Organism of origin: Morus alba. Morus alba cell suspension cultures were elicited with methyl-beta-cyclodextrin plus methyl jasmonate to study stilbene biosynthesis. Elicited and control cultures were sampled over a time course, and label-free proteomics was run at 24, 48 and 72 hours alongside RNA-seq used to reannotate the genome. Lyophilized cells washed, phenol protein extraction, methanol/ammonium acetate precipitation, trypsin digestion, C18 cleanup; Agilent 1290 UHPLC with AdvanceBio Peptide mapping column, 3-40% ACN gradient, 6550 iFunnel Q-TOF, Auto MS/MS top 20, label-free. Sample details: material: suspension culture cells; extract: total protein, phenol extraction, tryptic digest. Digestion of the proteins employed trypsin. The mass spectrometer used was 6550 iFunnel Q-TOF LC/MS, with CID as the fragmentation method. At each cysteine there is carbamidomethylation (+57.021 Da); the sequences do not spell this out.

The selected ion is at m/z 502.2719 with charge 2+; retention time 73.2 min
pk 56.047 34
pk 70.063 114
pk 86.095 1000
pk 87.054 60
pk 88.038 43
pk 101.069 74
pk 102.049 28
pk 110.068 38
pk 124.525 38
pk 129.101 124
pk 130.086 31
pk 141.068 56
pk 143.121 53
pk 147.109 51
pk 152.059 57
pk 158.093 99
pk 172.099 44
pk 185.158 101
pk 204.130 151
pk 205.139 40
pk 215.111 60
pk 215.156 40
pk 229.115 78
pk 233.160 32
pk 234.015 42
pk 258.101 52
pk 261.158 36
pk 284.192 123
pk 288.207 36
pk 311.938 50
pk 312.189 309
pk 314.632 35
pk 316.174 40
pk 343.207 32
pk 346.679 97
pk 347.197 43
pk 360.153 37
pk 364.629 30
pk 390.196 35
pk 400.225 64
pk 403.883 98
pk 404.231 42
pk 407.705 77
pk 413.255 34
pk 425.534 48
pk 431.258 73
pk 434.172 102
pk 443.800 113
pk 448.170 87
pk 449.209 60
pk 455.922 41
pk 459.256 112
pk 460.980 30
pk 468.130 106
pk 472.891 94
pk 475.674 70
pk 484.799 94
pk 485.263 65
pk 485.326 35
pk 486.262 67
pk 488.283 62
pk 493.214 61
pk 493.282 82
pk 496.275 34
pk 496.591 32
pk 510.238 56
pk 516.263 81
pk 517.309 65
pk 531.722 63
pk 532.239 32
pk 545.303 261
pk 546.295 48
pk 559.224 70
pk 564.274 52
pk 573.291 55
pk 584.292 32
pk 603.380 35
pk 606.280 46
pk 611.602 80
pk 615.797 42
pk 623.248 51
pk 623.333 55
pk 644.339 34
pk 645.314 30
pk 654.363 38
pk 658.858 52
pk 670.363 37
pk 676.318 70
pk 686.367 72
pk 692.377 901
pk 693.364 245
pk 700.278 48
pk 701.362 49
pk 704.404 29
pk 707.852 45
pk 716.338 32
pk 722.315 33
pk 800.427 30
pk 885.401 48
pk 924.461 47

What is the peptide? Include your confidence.
1. IDMREAIR (0.85)
2. something unlisted (0.15)

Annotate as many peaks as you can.
y2 at 288.207, y4 at 488.283, b2 at 229.115, b3 at 360.153, b4 at 516.263, b5 at 645.314, b6 at 716.338, y1-NH3 at 158.093, imm L/I at 86.095, imm D at 88.038

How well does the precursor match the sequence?
By calculation the m/z is 502.2713, which means an error of +1.2 ppm.

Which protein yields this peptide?
Putative inactive leucine-rich repeat receptor-like protein kinase (L484_003547, W9RE89, Morus notabilis), residues 557 to 564.

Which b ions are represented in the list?
b2, b3, b4, b5 and b6.